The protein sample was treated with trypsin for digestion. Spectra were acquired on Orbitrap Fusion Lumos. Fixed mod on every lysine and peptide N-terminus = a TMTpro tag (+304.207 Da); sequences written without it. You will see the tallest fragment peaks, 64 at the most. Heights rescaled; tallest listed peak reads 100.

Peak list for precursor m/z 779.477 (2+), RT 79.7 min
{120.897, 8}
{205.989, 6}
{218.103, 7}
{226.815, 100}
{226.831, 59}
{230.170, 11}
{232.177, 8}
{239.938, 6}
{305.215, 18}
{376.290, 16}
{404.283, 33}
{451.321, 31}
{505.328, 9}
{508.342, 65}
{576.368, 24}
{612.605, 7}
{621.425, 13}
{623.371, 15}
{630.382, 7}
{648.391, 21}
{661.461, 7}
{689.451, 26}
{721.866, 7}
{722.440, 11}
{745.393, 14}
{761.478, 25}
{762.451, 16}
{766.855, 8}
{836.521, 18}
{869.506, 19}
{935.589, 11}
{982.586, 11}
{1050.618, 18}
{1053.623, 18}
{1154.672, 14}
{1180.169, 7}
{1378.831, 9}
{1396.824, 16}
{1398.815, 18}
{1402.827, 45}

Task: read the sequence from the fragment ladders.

Neutral precursor mass: 1556.939 Da, from m/z 779.477 at charge 2+.

Here is the y series, read from the C-terminus and starting from water plus a proton (19.018):
y1 451.321: +432.303 = K(+304.21)
y2 508.342: +57.021 = G
y3 623.371: +115.029 = D
y4 722.440: +99.069 = V
y5 869.506: +147.066 = F
y6 982.586: +113.080 = L/I
y7 1053.623: +71.037 = A
y8 1154.672: +101.049 = T
Taking the last y ion from MH+ leaves 403.27 = V with the terminal +304.21

b series from the N-terminal end, starting value H+ (1.007):
b1 404.283: +403.276 = V with the terminal +304.21
b2 505.328: +101.045 = T
b3 576.368: +71.040 = A
b4 689.451: +113.083 = L/I
b5 836.521: +147.070 = F
b6 935.589: +99.068 = V
b7 1050.618: +115.029 = D
Between the last b ion and the whole peptide (MH+ - H2O): 489.32 = tentatively G + K(+304.21), order unknown

The matching peptide is VTALFVDGK; 1556.942 Da is its calculated mass. The masses do not tell L from I, so that choice is not read from the ladders.

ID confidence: 0.99
Peak identities: 305.215 is whole tag; 376.290 is a1; 404.283 is b1; 451.321 is y1; 505.328 is b2; 508.342 is y2; 576.368 is b3; 623.371 is y3; 661.461 is a4; 689.451 is b4; 722.440 is y4; 836.521 is b5; 869.506 is y5; 935.589 is b6; 982.586 is y6; 1050.618 is b7; 1053.623 is y7; 1154.672 is y8